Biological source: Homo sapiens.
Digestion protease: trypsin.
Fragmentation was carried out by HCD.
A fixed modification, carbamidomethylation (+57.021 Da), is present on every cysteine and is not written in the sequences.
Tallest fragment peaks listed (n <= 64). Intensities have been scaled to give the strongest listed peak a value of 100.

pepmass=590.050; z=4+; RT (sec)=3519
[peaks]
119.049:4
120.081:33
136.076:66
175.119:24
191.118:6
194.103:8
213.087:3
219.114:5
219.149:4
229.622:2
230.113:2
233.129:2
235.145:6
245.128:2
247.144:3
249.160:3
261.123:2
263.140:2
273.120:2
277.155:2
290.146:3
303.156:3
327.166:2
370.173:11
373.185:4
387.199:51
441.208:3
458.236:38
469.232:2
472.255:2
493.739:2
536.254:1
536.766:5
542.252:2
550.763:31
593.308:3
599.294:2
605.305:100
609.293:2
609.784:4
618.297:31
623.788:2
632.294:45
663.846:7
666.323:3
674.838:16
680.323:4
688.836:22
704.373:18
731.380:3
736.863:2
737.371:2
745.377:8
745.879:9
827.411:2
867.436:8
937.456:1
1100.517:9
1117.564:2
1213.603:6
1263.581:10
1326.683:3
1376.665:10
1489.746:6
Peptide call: YPFQVVHDNYLLYVFAPDR selected as M+1
Estimated probability: 0.90
Molecular formula: C114H158N26O29
Calculated monoisotopic mass: 2355.1688 Da
Intensity explained: 90%
Protein match: Tyrosine-protein kinase ITK/TSK (ITK, Q08881)
Taxon: Homo sapiens
Neutral mass: 2356.171 Da (M+1 peak)
Stretches of unproven order: Y1-P2, F3-Q4, V5-D8
Annotation: 120.081 -> Imm-F; 136.076 -> Imm-Y; 175.119 -> y1+; 191.118 -> internal FA-CO; 194.103 -> y3++; 213.087 -> internal PD; 219.114 -> internal FA; 219.149 -> internal VF-CO; 229.622 -> y4++; 233.129 -> a2+; 235.145 -> internal YV-CO; 245.128 -> internal PF; 247.144 -> internal VF; 249.160 -> internal YL-CO; 261.123 -> b2+; 263.140 -> internal YV; 273.120 -> y2-NH3+; 277.155 -> internal YL; 290.146 -> y2+; 303.156 -> y5++; 370.173 -> y3-NH3+; 373.185 -> internal PFQ; 387.199 -> y3+; 441.208 -> y4-NH3+; 458.236 -> y4+; 472.255 -> internal PFQV; 493.739 -> b8++; 536.254 -> b4+; 542.252 -> b9-NH3++; 550.763 -> b9++; 605.305 -> y5+; 618.297 -> b5-NH3+; 632.294 -> b10++; 680.323 -> b11-NH3++; 688.836 -> b11++; 704.373 -> y6+; 736.863 -> b12-NH3++; 737.371 -> b12-NH3++ 13C; 745.377 -> b12++; 745.879 -> b12++ 13C; 867.436 -> y7+; 1100.517 -> b9+; 1263.581 -> b10+; 1376.665 -> b11+; 1489.746 -> b12+